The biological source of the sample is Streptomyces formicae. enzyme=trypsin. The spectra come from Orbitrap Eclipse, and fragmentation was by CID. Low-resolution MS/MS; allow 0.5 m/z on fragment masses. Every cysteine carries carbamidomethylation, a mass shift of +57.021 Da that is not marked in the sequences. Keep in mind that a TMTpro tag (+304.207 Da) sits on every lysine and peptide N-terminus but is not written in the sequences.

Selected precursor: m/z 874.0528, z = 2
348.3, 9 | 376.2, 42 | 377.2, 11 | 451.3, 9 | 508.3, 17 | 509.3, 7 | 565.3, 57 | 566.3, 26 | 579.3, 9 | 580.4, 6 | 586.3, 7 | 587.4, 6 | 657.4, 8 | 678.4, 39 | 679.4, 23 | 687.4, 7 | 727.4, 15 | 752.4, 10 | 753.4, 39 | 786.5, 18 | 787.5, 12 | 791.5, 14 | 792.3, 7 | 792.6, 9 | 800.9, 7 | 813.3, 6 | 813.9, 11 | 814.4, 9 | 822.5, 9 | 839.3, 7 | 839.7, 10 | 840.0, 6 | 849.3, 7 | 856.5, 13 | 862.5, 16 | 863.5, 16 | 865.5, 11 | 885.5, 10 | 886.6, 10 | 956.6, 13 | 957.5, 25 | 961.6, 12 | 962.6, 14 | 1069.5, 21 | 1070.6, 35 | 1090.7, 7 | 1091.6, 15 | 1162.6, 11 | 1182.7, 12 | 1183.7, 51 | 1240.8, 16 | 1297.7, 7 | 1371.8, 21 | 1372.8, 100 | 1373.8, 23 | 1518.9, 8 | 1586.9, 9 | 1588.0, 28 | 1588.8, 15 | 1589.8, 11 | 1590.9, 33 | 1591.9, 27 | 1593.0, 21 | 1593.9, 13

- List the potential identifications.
  APLAEVALLGGK
Confidence: confident, 99%

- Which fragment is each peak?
  - y3, 565.3
- b1, 376.2
- y4, 678.4
- y3 isotope, 566.3
- y4 isotope, 679.4
- y11, 1371.8
- b8, 1069.5
- b5, 786.5
- y2, 508.3
- y6, 862.5
- y5, 791.5
- b7, 956.6
- y7, 961.6
- b9, 1182.7
- b1 isotope, 377.2
- b6, 885.5
- a1, 348.3
- y1, 451.3
- b4, 657.4
- y2 isotope, 509.3
- y8, 1090.7
- b3, 586.3

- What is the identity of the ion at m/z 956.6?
  It is b7 at m/z 956.6: the first 7 residues (APLAEVA), charge 1+.

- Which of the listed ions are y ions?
  y1, y2, y3, y4, y5, y6, y7, y8 and y11.

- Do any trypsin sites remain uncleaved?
  None were missed.

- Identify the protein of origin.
  Probable cytosol aminopeptidase (pepA, A0A291Q6F0), residues 164 to 175.